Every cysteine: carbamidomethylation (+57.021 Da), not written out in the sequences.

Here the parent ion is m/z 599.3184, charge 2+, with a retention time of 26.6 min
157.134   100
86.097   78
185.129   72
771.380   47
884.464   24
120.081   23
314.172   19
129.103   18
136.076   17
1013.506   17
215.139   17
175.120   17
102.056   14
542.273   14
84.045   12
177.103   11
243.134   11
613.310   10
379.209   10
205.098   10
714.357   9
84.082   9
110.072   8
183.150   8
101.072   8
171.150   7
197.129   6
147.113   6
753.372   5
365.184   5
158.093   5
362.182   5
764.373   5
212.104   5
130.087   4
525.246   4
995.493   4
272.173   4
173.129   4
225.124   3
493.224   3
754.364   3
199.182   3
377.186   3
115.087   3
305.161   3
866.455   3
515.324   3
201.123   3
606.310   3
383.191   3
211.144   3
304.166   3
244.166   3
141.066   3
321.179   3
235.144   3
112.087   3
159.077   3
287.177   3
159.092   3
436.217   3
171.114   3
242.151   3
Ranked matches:
- ALELGTAYGFR (99%)
Modified residues: none; Theoretical neutral mass: 1196.6190 Da; Protein match: Vitamin B12-dependent ribonucleotide reductase (nrdJ, A0A0K2GCN6); Neutral mass: 1196.622 Da; Order not shown by the fragments: A1-L2, G9-F10
Fragment matches:
* 175.12 = y1
* 379.21 = y3
* 542.27 = y4
* 613.31 = y5
* 714.36 = y6
* 771.38 = y7
* 884.46 = y8
* 1013.51 = y9
* 185.13 = b2
* 314.17 = b3
* 158.09 = y1-NH3
* 305.16 = y2-NH3
* 362.18 = y3-NH3
* 525.25 = y4-NH3
* 753.37 = y7-H2O
* 377.19 = y7-H2O++
* 866.46 = y8-H2O
* 995.49 = y9-H2O
* 157.13 = a2
* 141.07 = internal-GT-H2O
* 159.08 = internal-GT
* 171.11 = internal-LG
* 177.10 = internal-GF-CO
* 205.10 = internal-GF
* 215.14 = internal-LE-CO
* 225.12 = internal-LE-H2O
* 243.13 = internal-LE
* 84.05 = immonium E-H2O
* 86.10 = immonium L/I
* 102.06 = immonium E
* 112.09 = immonium R-NH3
* 120.08 = immonium F
* 136.08 = immonium Y

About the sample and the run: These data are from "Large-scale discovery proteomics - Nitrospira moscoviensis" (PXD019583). The sample material stems from Nitrospira moscoviensis. The sample: strain: M-1; genome: NZ_CP011801.1; material: cells; medium: NOB mineral salts medium with nitrite; setting: membrane bioreactor, steady state; extract: membrane protein fraction (DDM solubilised). Peptides were generated by digestion with trypsin. Source instrument: Q Exactive.